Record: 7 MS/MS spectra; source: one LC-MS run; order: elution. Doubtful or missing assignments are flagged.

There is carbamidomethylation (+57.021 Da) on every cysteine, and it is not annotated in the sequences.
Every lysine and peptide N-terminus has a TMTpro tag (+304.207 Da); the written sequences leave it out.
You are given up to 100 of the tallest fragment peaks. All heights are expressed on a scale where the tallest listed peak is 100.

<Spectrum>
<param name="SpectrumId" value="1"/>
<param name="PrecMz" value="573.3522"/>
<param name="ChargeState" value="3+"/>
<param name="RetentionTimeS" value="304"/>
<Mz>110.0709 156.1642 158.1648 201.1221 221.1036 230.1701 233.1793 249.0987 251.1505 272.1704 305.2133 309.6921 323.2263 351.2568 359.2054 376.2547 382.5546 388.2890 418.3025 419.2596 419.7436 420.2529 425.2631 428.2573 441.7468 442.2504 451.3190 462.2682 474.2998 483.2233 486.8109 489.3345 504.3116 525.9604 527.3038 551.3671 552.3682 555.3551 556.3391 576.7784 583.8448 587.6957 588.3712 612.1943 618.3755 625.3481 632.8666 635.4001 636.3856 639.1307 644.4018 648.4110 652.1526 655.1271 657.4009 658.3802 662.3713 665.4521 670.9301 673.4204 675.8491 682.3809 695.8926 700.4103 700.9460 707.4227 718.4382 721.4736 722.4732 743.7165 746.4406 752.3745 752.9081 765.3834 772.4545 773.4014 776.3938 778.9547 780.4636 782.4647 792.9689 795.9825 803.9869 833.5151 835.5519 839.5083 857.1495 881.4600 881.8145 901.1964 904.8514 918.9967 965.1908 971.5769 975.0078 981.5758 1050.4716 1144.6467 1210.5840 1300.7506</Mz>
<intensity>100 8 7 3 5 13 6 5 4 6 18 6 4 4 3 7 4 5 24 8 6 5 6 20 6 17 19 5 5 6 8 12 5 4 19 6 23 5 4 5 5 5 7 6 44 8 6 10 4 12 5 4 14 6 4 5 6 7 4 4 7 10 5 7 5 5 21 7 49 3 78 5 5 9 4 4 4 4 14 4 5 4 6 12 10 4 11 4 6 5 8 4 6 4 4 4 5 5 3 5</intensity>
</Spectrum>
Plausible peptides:
1. LAEQHLGLTK: 99%
Interpreted peaks: 110.0709 Imm-H, 251.1505 HL internal, 305.2133 intact tag, 418.3025 b1, 442.2504 b5^2+, 451.3190 y1, 486.8109 y6^2+, 489.3345 b2, 527.3038 b7^2+, 552.3682 y2, 583.8448 b8^2+, 618.3755 b3, 665.4521 y3, 718.4382 a4, 722.4732 y4, 746.4406 b4, 835.5519 y5, 1300.7506 y9

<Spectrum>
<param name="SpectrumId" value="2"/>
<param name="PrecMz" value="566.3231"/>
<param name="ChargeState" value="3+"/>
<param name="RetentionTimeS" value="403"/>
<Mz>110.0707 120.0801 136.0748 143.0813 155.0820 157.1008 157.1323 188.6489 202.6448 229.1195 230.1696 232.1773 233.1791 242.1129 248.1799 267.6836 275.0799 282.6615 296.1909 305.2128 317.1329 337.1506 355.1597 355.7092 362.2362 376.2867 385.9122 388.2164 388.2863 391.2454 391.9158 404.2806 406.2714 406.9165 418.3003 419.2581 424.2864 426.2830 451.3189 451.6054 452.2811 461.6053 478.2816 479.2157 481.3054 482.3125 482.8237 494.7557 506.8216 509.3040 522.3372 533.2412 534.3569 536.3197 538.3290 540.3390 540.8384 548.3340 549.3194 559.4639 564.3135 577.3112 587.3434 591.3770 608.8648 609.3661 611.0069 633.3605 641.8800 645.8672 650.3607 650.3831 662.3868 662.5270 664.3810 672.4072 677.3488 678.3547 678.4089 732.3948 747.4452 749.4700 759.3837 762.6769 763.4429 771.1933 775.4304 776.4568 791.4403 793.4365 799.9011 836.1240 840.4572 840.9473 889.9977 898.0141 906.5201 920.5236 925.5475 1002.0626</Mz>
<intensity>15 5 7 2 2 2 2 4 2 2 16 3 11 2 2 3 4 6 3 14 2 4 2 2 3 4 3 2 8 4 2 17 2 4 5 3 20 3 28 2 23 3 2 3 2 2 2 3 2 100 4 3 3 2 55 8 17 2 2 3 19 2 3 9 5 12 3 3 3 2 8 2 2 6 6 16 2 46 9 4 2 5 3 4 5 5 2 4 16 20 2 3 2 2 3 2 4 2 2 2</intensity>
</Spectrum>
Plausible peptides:
1. VCNLIDSGT(-18.01)K: 85%
Interpreted peaks: 267.6836 y2^2+, 296.1909 y3^2+, 305.2128 intact tag, 376.2867 a1, 388.2164 y5-H2O^2+, 404.2806 b1, 451.3189 y1, 534.3569 y2, 536.3197 a2, 564.3135 b2, 591.3770 y3, 650.3607 a3, 678.3547 b3, 678.4089 y4, 763.4429 a4, 775.4304 y5-H2O, 791.4403 b4, 793.4365 y5, 906.5201 y6

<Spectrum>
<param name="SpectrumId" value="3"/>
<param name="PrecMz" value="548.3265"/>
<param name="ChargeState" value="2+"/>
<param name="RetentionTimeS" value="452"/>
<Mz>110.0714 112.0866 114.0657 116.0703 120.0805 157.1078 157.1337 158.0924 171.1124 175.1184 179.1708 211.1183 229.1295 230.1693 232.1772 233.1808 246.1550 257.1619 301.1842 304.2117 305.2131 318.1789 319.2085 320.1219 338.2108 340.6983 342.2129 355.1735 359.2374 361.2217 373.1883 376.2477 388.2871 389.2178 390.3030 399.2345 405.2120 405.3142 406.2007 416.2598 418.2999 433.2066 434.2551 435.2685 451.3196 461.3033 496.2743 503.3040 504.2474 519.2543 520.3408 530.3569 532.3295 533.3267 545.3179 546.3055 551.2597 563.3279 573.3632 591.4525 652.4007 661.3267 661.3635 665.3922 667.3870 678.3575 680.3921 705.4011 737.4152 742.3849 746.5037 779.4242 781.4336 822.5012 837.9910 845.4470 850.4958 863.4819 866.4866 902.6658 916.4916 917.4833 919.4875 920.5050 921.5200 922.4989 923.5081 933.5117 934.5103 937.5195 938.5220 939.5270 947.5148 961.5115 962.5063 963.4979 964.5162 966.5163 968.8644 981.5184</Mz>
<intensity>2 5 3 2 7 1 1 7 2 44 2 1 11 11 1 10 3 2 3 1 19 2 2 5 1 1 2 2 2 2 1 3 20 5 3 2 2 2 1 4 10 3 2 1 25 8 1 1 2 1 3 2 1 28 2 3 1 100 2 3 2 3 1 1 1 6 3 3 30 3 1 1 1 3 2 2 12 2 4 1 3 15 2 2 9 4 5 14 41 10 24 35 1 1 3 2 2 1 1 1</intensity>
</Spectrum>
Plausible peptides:
1. IDFGLAR: 65%
2. LDFGLAR: 35%
The sequence fits with Ile and with Leu.
Interpreted peaks (top candidate): 112.0866 Imm-R-NH3, 120.0805 Imm-F, 157.1078 y1-H2O, 158.0924 y1-NH3, 171.1124 GL internal, 175.1184 y1, 229.1295 y2-NH3, 246.1550 y2, 305.2131 intact tag, 318.1789 FGL internal, 320.1219 DFG internal, 342.2129 y3-NH3, 359.2374 y3, 389.2178 FGLA internal, 390.3030 a1, 399.2345 y4-NH3, 416.2598 y4, 418.2999 b1, 433.2066 DFGL internal, 533.3267 b2, 546.3055 y5-NH3, 563.3279 y5, 652.4007 a3, 661.3267 y6-NH3, 678.3575 y6, 680.3921 b3, 737.4152 b4, 822.5012 a5, 850.4958 b5, 921.5200 b6

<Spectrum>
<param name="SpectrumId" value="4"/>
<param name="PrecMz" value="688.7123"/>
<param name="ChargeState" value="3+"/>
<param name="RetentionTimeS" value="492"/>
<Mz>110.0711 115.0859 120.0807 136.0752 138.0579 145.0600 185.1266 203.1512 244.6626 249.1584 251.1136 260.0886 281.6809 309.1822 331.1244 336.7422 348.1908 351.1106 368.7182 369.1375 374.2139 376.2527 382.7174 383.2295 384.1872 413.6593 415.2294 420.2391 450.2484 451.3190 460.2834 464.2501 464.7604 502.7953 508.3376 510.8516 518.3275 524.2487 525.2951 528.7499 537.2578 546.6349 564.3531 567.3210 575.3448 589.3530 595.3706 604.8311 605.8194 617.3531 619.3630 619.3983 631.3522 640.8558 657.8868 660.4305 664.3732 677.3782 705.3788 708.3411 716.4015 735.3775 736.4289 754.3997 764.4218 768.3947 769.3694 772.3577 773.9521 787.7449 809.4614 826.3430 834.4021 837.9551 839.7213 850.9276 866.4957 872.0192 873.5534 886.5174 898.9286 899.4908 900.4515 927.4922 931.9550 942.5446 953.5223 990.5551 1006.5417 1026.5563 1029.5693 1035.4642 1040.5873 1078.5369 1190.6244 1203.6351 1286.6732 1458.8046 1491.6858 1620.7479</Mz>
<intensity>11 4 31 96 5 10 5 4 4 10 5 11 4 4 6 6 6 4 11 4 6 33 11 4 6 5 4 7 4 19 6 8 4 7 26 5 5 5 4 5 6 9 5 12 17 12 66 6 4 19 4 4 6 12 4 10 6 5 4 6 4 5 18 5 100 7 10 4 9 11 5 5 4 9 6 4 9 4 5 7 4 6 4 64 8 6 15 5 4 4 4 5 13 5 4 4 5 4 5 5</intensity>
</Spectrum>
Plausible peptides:
1. APSGFYIASGDVSGK: 99%
Interpreted peaks: 120.0807 Imm-F, 136.0752 Imm-Y, 145.0600 SG internal, 185.1266 IA internal, 260.0886 SGD internal, 331.1244 ASGD internal, 348.1908 YIA internal, 376.2527 b1, 451.3190 y1, 508.3376 y2, 595.3706 y3, 617.3531 b4, 736.4289 a5, 764.4218 b5, 809.4614 y5, 866.4957 y6, 899.4908 a6, 927.4922 b6, 953.5223 y7, 1006.5417 y8-H2O, 1040.5873 b7

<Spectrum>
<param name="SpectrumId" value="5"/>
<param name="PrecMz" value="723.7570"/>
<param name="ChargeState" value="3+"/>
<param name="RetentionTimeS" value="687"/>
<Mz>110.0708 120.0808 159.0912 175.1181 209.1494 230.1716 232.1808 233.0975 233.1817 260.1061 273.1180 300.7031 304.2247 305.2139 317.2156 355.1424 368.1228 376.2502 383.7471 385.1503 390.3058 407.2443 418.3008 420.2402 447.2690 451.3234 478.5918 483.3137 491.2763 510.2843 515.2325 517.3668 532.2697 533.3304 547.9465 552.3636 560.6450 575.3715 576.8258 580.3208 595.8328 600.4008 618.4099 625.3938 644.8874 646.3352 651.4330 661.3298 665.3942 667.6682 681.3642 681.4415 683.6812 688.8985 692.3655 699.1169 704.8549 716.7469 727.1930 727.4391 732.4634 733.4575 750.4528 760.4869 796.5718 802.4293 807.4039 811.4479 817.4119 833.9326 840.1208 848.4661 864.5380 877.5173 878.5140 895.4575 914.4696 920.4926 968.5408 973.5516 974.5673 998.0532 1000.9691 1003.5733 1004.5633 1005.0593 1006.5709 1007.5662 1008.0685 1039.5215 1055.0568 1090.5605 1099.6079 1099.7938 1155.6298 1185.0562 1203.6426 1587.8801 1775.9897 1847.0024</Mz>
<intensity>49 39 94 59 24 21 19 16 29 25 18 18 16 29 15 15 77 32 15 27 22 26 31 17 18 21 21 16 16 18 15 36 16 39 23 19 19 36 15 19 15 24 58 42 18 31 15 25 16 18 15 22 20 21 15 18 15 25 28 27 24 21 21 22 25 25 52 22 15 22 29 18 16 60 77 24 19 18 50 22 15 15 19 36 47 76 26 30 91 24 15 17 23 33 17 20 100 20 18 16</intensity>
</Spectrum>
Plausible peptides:
1. DLKPSVLFQELDR via the M+1 peak: 90%
Interpreted peaks: 120.0808 Imm-F, 175.1181 y1, 273.1180 y2-NH3, 305.2139 intact tag, 420.2402 b1, 483.3137 b3^2+, 510.2843 y8^2+, 532.2697 y4, 533.3304 b2, 575.3715 b5^2+, 681.4415 b7^2+, 807.4039 y6, 920.4926 y7, 1203.6426 y10

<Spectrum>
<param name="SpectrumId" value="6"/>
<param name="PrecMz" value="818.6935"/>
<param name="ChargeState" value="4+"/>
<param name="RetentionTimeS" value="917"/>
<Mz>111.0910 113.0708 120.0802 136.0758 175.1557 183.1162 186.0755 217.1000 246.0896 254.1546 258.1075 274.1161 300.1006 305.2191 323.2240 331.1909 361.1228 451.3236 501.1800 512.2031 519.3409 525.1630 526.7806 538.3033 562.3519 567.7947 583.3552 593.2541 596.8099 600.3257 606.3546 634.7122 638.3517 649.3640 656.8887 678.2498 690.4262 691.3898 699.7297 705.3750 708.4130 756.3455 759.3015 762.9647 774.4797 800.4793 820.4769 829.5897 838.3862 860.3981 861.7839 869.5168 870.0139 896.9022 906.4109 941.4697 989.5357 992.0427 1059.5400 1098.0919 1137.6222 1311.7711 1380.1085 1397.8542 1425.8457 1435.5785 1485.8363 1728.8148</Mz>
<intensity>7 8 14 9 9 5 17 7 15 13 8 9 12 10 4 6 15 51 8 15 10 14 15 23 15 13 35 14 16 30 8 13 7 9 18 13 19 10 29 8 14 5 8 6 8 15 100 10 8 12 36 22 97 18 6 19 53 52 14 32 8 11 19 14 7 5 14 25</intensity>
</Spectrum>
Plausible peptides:
1. LKAEDFIVDVINMDYGMQEK via the M+1 peak: 90%
Interpreted peaks: 120.0802 Imm-F, 136.0758 Imm-Y, 451.3236 y1, 562.3519 y2-H2O, 583.3552 b5^2+, 656.8887 b6^2+, 691.3898 y3-NH3, 708.4130 y3, 762.9647 b8^2+, 820.4769 b9^2+, 870.0139 b10^2+, 1059.5400 y6, 1098.0919 b14-NH3^2+, 1397.8542 a7, 1425.8457 b7, 1728.8148 y12-H2O

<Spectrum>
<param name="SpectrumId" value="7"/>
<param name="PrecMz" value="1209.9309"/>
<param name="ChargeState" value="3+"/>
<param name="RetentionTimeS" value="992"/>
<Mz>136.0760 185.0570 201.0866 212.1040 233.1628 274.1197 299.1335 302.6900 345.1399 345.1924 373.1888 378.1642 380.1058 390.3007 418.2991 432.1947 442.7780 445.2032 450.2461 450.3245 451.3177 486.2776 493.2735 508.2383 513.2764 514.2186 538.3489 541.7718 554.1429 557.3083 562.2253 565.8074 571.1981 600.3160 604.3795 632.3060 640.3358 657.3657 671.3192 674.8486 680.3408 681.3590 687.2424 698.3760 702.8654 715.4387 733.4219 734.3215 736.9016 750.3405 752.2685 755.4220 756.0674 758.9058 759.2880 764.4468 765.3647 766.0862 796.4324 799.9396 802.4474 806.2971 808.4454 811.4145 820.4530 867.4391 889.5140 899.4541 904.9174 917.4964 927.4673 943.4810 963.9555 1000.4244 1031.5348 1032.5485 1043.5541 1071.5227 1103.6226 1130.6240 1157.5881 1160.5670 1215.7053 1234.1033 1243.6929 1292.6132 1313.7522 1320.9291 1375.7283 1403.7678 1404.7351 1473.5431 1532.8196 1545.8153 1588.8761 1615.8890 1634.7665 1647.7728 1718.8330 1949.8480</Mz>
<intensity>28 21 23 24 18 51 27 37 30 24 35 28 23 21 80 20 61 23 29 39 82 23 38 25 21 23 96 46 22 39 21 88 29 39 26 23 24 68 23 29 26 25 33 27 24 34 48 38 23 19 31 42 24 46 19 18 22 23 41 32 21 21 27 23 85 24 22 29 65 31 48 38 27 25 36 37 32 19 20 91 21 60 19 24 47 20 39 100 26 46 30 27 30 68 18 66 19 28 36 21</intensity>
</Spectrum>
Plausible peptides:
1. LWESPNVLCLVYDVTNEESFNNCSK via the M+2 peak: 98%
Interpreted peaks: 136.0760 Imm-Y, 299.1335 SPN internal, 345.1399 TNE internal, 373.1888 VLC internal, 378.1642 VYD internal, 390.3007 a1, 418.2991 b1, 451.3177 y1, 538.3489 y2, 604.3795 b2, 681.3590 y3-NH3, 698.3760 y3, 733.4219 b3, 802.4474 b4-H2O, 820.4530 b4, 889.5140 a5, 917.4964 b5, 1031.5348 b6, 1130.6240 b7, 1160.5670 y7, 1215.7053 a8, 1243.6929 b8, 1615.8890 b11

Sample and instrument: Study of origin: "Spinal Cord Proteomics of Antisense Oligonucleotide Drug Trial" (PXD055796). Taxon: Homo sapiens. The peptides come from proteins digested with trypsin. Fragmentation by HCD; spectra measured on Orbitrap Astral.